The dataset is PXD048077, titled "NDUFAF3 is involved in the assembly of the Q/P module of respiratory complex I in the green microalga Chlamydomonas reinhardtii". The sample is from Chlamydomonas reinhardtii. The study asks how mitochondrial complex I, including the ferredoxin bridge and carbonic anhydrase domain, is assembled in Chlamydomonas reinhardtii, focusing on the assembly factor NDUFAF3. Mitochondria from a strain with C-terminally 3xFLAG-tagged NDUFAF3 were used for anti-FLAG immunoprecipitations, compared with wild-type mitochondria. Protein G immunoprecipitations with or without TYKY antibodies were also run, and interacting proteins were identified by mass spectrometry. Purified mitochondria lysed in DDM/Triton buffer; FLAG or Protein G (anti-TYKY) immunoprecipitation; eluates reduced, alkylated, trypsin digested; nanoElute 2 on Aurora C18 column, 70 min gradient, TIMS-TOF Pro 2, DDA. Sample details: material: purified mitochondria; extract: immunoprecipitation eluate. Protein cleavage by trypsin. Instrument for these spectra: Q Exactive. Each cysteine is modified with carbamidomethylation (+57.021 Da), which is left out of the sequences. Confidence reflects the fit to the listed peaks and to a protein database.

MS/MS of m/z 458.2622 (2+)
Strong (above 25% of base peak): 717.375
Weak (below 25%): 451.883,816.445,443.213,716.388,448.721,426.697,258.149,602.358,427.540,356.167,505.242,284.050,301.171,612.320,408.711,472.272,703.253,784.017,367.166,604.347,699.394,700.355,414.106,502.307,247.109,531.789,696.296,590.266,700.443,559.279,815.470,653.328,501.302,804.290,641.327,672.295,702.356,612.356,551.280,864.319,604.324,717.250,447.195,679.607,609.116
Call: VVN(deam)TGSPIK (98%)
Precursor mass error: +2.8 ppm; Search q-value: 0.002; Protein: ATP synthase subunit beta, mitochondrial (ATP2, P38482); Location: 102-110; Order taken from the database: G5-S6, P7-K9
Fragment ions: 501.302 y5; 602.358 y6; 717.375 y7; 816.445 y8; 559.279 b6; 700.355 y7-17